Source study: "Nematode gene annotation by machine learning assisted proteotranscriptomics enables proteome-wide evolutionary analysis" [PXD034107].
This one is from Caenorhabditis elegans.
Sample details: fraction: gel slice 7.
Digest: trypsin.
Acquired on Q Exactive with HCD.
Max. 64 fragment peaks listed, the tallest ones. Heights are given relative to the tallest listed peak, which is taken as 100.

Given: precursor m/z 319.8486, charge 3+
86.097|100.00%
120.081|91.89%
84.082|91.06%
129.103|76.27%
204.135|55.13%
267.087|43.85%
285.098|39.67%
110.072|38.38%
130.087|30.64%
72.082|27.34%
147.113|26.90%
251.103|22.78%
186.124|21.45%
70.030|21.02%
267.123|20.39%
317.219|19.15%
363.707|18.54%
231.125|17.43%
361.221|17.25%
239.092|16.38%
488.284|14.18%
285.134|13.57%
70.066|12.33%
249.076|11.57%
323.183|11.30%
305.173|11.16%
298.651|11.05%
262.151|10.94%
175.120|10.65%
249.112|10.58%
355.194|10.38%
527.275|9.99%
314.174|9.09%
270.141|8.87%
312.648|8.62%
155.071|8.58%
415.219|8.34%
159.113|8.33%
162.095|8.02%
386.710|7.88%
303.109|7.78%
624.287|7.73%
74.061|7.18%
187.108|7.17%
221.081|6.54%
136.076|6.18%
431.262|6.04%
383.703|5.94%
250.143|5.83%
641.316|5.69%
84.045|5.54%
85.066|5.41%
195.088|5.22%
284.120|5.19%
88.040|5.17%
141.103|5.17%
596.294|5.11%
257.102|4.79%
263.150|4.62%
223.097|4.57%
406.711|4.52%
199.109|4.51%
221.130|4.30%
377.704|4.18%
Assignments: y1 +K at 147.113, y1++ at 74.061, y2 +G at 204.135, y3 +L at 317.219, y3++ at 159.113, y4 +N at 431.262, y5 +G at 488.284, y7++ +HF at 386.710, b2 +GK at 186.124, b3 +H at 323.183, b3++ at 162.095, b5 +FG at 527.275, b6 +N at 641.316, b7++ +L at 377.704, y1-H2O at 129.103, y1-NH3 at 130.087, y2-NH3 at 187.108, b3-H2O at 305.173, b6-NH3 at 624.287, b6-NH3++ at 312.648, prec-NH3+++ at 314.174, int. HF at 285.134, immonium K-NH3 at 84.082, immonium L/I at 86.097, immonium H at 110.072, immonium F at 120.081
Possible sequences: {"GKHFGNLGK": "99%"}
Mods: none; Formula: C43H68N14O11; Monoisotopic mass: 956.5192 Da; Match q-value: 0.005; Precursor neutral mass: 956.524 Da; Residues the ladder does not order: G1-K2